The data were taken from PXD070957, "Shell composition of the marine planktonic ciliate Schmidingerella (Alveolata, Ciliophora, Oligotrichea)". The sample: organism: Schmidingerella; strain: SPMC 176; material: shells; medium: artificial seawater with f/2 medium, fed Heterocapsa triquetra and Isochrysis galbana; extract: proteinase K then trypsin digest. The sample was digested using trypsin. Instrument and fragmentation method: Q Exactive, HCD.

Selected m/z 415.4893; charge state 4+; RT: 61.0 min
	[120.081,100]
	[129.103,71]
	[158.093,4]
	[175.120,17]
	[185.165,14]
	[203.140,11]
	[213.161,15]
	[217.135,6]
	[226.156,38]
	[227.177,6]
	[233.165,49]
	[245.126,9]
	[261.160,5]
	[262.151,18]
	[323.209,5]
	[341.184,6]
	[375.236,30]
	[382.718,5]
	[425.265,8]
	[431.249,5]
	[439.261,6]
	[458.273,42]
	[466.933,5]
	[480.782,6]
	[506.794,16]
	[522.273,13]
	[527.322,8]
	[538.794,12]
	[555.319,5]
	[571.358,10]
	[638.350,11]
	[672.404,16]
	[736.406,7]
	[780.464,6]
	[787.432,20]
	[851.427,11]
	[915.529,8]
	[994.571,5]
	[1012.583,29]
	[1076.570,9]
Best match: LFPPKPKDTLM(ox)ISR
Confidence in the match: more likely than not, 80%
Other contenders: IFPPKPKDTLM(ox)ISR - less likely, 20%
These differ only by I and L, which have the same mass.
Measured neutral mass: 1657.928 Da
Interpreted peaks under the best match: 120.081 imm(F); 158.093 y1-NH3; 175.120 y1; 226.156 internal-PK; 233.165 a2; 245.126 y2-NH3; 261.160 b2; 262.151 y2; 323.209 internal-PPK; 341.184 internal-PKD; 375.236 y3; 458.273 y4-CH4SO; 466.933 y12+++; 506.794 y9-CH4SO++; 522.273 y4; 538.794 y9++; 555.319 internal-PKDTL; 571.358 y5-CH4SO; 672.404 y6-CH4SO; 736.406 y6; 787.432 y7-CH4SO; 851.427 y7; 915.529 y8-CH4SO; 1012.583 y9-CH4SO; 1076.570 y9